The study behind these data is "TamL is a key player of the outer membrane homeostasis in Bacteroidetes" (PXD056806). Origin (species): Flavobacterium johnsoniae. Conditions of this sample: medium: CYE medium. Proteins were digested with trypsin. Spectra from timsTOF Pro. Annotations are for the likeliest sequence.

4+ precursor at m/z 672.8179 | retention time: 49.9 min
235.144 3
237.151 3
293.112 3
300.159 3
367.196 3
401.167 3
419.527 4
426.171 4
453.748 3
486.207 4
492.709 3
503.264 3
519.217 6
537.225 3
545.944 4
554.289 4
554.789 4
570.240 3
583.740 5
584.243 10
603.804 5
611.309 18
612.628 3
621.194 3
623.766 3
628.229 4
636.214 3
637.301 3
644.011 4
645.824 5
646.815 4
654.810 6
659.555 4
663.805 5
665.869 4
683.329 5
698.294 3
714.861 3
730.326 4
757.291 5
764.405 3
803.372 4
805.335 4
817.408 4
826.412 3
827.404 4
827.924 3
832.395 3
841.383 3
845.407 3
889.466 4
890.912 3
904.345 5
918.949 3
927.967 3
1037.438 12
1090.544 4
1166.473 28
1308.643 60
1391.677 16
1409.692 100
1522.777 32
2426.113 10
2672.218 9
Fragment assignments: 1409.692 y13, 1308.643 y12, 1522.777 y14, 1166.473 b10, 611.309 y11 2+, 1391.677 y13-H2O, 1037.438 b9, 2426.113 y22, 519.217 b9 2+, 583.740 b10 2+, 645.824 y12-H2O 2+, 554.789 y10 2+ iso1, 554.289 y10 2+, 426.171 HNSS internal, 817.408 y15-H2O 2+, 1090.544 y10-NH3, 730.326 b6-H2O, 486.207 FHNS internal, 889.466 y8-NH3, 826.412 y15 2+, 235.144 a2, 453.748 y8 2+
Top candidate: YVFHNSSSDELTSNSNSLGFGNRR (prob. 90%)
Chemical formula: C113H170N36O41; Intensity explained: 67%; Bond coverage: 8 of 23; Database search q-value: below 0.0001; From protein: TonB-dependent transporter Oar-like beta-barrel domain-containing protein (Fjoh_3841, A5FD66); Protein positions: 379-402; Organism: Flavobacterium johnsoniae; Observed mass: 2687.242 Da; Order taken from the database: Y1-V2, F3-D9, S15-N16, S17-R24